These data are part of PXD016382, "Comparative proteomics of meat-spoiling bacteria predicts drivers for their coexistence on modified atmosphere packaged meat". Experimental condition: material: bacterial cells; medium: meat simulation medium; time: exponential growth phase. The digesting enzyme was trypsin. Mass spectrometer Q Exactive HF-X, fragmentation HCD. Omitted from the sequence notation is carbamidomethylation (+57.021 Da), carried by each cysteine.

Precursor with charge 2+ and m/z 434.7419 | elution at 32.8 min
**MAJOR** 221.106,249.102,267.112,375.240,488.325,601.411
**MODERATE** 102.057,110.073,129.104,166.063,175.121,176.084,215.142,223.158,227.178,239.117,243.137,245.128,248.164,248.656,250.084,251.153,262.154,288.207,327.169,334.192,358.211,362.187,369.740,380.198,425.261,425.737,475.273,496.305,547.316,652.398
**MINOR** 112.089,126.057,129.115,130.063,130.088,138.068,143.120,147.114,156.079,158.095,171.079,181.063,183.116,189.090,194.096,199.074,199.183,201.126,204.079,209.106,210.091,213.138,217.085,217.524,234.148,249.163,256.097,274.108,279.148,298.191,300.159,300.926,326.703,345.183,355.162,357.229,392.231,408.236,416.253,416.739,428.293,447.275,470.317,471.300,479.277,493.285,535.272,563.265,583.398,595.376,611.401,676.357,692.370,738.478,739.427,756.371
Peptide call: EHNISIR (0.99)
Precursor mass error: +14.9 ppm; Share of listed intensity explained: 44%; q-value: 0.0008; Stretches of unproven order: none
Fragment matches:
249.102  b(2)-H2O
488.325  y(4)
267.112  b(2)
375.240  y(3)
175.121  y(1)
110.073  imm(H)
425.737  prec-H2O^2
239.117  a(2)
102.057  a(1)
358.211  y(3)-NH3
288.207  y(2)
158.095  y(1)-NH3
739.427  y(6)
183.116  int IS-H2O
471.300  y(4)-NH3
112.089  imm(R-NH3)
470.317  y(4)-H2O
201.126  int IS
357.229  y(3)-H2O
563.265  b(5)-H2O
129.115  imm(R)